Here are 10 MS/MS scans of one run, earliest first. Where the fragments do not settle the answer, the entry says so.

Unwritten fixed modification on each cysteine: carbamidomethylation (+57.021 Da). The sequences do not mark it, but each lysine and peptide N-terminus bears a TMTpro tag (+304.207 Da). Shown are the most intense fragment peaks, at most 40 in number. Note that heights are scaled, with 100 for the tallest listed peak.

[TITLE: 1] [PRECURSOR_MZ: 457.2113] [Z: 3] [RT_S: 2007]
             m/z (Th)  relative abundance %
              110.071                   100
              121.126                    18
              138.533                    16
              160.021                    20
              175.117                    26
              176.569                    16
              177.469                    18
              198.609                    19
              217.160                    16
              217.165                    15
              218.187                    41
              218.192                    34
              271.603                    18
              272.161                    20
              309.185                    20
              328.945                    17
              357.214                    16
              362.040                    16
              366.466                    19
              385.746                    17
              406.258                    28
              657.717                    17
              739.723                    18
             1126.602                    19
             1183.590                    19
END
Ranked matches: unidentified
Observed mass: 1368.612 Da

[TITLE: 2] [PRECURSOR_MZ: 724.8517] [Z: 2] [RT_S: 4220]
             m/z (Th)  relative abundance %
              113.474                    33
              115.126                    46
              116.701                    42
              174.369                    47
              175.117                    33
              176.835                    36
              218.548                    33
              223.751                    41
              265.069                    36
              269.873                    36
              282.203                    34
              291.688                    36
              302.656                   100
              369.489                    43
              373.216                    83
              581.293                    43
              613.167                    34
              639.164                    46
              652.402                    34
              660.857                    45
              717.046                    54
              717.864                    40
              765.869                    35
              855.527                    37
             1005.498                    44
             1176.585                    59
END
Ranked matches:
- M[Oxidation]EAAAVT[Phospho]VTR (prob. 0.20)
- M[Oxidation]EAAAVTVT[Phospho]R (prob. 0.15)
- other (prob. 0.65)
Observed mass: 1447.689 Da
Identified fragments under the best match: 175.117 y1, 581.293 b2

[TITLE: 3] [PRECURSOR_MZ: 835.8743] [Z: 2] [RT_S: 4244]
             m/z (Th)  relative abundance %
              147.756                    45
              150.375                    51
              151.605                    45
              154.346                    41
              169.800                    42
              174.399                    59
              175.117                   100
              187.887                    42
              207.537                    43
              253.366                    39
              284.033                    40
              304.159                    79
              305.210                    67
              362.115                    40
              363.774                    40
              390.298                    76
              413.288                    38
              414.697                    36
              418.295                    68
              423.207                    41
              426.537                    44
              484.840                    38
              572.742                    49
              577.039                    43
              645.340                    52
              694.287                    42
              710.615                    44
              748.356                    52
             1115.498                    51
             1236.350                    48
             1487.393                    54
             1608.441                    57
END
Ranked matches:
- ISY[Phospho]QSSSTEER (prob. 0.70)
- ISYQS[Phospho]SSTEER (prob. 0.05)
- IS[Phospho]YQSSSTEER (prob. 0.05)
- other (prob. 0.20)
Observed mass: 1669.734 Da
Identified fragments under the best match: 175.117 y1, 304.159 y2, 390.298 a1, 418.295 b1, 748.356 b3

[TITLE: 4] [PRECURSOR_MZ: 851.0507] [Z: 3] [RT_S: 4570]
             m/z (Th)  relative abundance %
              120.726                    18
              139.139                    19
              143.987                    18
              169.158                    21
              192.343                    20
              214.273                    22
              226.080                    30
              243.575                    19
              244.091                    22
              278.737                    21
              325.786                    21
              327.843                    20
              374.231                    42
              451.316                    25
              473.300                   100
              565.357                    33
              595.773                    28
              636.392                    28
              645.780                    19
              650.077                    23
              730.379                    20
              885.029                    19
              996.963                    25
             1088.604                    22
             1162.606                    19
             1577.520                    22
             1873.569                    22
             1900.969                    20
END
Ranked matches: none found
Observed mass: 2550.130 Da

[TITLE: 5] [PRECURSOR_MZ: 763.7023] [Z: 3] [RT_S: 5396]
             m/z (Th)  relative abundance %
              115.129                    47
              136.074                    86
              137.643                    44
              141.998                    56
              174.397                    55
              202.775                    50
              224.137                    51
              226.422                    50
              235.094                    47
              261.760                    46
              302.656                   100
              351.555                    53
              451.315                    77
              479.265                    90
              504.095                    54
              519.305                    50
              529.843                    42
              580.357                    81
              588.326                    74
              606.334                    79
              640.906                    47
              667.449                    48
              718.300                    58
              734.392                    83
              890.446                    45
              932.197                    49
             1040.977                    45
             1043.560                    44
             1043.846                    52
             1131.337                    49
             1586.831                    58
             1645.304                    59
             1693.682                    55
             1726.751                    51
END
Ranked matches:
- DVSQS[Phospho]SIYSQTEEK (prob. 0.45)
- DVSQSS[Phospho]IYSQTEEK (prob. 0.20)
- DVSQSSIYSQT[Phospho]EEK (prob. 0.10)
- DVSQSSIYS[Phospho]QTEEK (prob. 0.10)
- other (prob. 0.15)
Observed mass: 2288.085 Da
Identified fragments under the best match: 136.074 imm. Y, 451.315 y1, 519.305 b2, 580.357 y2, 588.326 b3-H2O, 606.334 b3, 734.392 b4, 890.446 b6-H3PO4

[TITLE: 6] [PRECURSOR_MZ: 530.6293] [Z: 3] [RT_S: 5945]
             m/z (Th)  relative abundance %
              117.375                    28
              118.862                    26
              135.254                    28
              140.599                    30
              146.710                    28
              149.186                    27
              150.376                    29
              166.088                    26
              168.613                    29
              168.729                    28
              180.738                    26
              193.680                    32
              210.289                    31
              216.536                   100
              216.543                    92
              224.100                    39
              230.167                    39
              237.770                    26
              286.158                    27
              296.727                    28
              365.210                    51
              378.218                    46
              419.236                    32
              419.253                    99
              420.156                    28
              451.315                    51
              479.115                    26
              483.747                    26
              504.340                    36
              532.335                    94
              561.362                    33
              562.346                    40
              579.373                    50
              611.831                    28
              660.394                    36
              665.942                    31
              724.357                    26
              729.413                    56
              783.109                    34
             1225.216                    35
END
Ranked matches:
- NIQS[Phospho]ALQK (prob. 0.95)
Mods: phosphorylation on S4 | Elemental formula: C54[13C]14H119N14[15N]4O22P | Observed mass: 1588.866 Da | Order taken from the database: S4-L6
Identified fragments: 419.253 b1, 451.315 y1, 504.340 a2, 532.335 b2, 561.362 y2-H2O, 562.346 y2-NH3, 579.373 y2, 660.394 b3, 729.413 b4-H3PO4

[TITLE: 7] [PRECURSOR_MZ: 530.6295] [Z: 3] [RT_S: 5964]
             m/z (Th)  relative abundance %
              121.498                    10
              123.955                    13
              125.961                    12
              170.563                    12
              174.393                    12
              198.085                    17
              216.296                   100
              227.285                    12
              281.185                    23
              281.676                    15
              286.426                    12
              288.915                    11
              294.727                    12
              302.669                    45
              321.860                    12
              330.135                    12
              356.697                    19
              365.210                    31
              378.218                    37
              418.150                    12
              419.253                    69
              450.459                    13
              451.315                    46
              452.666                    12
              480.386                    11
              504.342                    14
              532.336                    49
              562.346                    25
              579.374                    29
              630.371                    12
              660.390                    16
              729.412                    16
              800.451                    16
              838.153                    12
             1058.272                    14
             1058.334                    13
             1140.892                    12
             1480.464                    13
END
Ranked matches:
- NIQS[Phospho]ALQK (prob. 0.99)
Mods: phosphorylation on S4 | Elemental formula: C54[13C]14H119N14[15N]4O22P | Observed mass: 1588.867 Da | Order taken from the database: S4-L6
Identified fragments: 281.676 y2-NH3²⁺, 419.253 b1, 451.315 y1, 504.342 a2, 532.336 b2, 562.346 y2-NH3, 579.374 y2, 660.390 b3, 729.412 b4-H3PO4, 800.451 b5-H3PO4

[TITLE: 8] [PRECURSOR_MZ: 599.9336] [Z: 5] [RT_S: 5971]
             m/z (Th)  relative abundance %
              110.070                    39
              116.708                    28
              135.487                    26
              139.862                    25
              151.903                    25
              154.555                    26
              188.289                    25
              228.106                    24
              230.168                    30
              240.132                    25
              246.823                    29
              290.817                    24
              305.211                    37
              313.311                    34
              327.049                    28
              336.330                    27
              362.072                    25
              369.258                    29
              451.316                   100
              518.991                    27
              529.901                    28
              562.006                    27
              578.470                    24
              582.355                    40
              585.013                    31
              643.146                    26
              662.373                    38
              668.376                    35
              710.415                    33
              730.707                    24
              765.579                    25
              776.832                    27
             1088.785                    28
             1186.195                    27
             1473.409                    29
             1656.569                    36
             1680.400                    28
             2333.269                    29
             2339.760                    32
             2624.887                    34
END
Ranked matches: not identified
Observed mass: 2994.632 Da

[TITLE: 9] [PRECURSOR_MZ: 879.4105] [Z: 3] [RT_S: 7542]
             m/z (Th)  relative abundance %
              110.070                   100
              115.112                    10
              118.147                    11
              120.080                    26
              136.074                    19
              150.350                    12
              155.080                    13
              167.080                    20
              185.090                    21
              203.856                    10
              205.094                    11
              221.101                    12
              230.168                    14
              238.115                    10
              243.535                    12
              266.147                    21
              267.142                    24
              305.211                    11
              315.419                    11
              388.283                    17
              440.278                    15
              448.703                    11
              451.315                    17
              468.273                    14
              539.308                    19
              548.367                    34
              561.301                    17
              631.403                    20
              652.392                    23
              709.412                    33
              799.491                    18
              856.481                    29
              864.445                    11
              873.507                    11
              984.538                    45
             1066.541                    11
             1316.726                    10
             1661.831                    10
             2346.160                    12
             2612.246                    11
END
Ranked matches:
- YALGFQHALS[Phospho]PSTS[Phospho]TCK (prob. 0.35)
- YALGFQHALS[Phospho]PS[Phospho]TSTCK (prob. 0.25)
- YALGFQHALS[Phospho]PST[Phospho]STCK (prob. 0.25)
- YALGFQHALS[Phospho]PSTST[Phospho]CK (prob. 0.15)
Observed mass: 2635.210 Da
Identified fragments under the best match: 110.070 imm. H, 120.080 imm. F, 136.074 imm. Y, 167.080 internal PS-H2O, 185.090 internal PS, 205.094 internal GF, 305.211 intact tag, 440.278 a1, 451.315 y1, 468.273 b1, 539.308 b2, 561.301 b7²⁺, 652.392 b3, 709.412 b4, 856.481 b5, 984.538 b6, 1066.541 y7-H3PO4

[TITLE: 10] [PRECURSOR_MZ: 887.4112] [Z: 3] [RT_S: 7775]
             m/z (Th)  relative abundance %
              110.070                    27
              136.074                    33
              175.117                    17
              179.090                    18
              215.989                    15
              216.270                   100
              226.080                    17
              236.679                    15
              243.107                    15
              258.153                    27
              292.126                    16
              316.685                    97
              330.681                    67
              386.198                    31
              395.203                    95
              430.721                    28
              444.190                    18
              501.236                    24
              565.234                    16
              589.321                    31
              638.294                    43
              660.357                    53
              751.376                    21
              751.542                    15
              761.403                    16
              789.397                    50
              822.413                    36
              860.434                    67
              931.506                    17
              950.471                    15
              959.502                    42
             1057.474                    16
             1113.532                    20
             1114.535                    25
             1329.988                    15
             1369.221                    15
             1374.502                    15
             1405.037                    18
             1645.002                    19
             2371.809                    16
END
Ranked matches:
- GTGS[Phospho]AEAVLQNAYQAIHNEM[Oxidation]R (prob. 0.70)
- GT[Phospho]GSAEAVLQNAYQAIHNEM[Oxidation]R (prob. 0.20)
Observed mass: 2659.212 Da
Identified fragments under the best match: 110.070 imm. H, 136.074 imm. Y, 175.117 y1, 565.234 y4, 589.321 b4-H3PO4, 660.357 b5-H3PO4, 789.397 b6-H3PO4, 860.434 b7-H3PO4, 959.502 b8-H3PO4, 1057.474 b8

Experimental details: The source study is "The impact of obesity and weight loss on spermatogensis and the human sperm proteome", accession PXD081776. The biological material was derived from Homo sapiens. Protease: trypsin. Instrument used: Q Exactive. Fragmentation used: HCD.